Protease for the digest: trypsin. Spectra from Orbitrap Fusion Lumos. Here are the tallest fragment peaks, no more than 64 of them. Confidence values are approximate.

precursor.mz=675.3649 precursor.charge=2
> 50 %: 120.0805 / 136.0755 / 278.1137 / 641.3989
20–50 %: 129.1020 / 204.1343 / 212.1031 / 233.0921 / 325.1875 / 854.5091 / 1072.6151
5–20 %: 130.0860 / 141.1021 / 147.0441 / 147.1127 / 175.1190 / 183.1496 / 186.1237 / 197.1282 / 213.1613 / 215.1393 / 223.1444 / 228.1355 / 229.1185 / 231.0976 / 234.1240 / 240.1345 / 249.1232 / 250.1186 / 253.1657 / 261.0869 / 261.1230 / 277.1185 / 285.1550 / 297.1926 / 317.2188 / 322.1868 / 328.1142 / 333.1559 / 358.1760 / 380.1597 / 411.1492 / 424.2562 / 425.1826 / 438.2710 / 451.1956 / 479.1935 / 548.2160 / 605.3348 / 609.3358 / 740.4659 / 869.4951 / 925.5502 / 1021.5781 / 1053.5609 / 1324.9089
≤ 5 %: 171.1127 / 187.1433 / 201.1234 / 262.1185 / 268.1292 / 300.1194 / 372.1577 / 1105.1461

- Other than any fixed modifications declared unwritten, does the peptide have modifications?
  No modifications to list.

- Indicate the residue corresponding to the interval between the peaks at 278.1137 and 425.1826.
  The residue matching the gap of 147.0689 is phenylalanine (F), residue mass 147.0684.

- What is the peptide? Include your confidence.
  YNFANVPNIIGK, 99%

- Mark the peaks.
  imm(F) 120.0805, y1-H2O 129.1020, y1-NH3 130.0860, imm(Y) 136.0755, y1 147.1127, internal IG 171.1127, y2-H2O 186.1237, internal VP 197.1282, y2 204.1343, internal PN 212.1031, internal NI 228.1355, internal NF-CO 234.1240, a2 250.1186, b2-NH3 261.0869, internal NF 262.1185, b2 278.1137, internal ANV 285.1550, y3 317.2188, internal PNI 325.1875, internal NFA 333.1559, internal VPNI 424.2562, b3 425.1826, internal PNII 438.2710, b4-NH3 479.1935, y6 641.3989, y7 740.4659, y8 854.5091, y9 925.5502, y10 1072.6151

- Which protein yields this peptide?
  Uncharacterized protein (Fjoh_2303, A5FHI2), residues 17 to 28.